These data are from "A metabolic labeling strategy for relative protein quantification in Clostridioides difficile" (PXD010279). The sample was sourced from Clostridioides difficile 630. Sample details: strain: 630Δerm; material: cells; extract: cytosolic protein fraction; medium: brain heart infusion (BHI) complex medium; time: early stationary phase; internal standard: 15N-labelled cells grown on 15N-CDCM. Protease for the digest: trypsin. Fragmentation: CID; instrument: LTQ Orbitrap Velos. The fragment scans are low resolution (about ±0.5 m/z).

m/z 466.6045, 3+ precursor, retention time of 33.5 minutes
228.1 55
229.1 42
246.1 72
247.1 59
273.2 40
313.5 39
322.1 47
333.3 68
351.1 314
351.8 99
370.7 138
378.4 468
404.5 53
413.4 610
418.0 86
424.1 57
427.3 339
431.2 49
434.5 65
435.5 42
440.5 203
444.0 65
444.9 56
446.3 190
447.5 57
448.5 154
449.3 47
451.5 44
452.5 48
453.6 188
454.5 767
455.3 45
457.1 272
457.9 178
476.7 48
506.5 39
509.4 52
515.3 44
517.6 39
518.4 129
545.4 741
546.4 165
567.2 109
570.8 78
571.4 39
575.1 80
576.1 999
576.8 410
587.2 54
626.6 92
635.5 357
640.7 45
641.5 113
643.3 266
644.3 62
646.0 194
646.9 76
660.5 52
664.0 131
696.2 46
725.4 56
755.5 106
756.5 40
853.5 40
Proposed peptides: {"AGEEKQPIVLVSK": "95%"}
Modifications: none; Error: -0.6 ppm; Cleavages seen: 10 of 12; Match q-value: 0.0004
Fragment matches: 333.3 = y3+, 446.3 = y4+, 545.4 = y5+, 755.5 = y7+, 378.4 = y7++, 506.5 = y9++, 570.8 = y10++, 635.5 = y11++, 664.0 = y12++, 515.3 = b5+, 643.3 = b6+, 370.7 = b7++, 853.5 = b8+, 427.3 = b8++, 641.5 = y6-NH3+, 626.6 = b12++ or y11-H2O++, 447.5 = y4+ iso1, 546.4 = y5+ iso1, 644.3 = b6+ iso1, 756.5 = y7+ iso1